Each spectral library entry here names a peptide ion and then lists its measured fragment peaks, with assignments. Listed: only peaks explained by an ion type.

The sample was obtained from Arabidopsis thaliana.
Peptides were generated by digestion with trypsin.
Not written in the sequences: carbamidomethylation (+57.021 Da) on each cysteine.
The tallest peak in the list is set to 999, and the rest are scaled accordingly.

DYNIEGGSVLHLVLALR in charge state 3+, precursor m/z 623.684
175.118 72 y1
251.100 999 a2
271.175 72 y2-17
279.097 178 b2
288.204 72 y2
301.152 72 int. GGSV
350.219 108 int. VLH
376.114 76 b3-17
393.142 205 b3
463.306 126 int. VLHL
571.403 472 y5
684.468 325 y6
738.957 89 y14^2
821.545 503 y7
934.622 433 y8
1177.730 52 y11
1234.780 162 y12
1363.819 92 y13
Confidence in the match: secure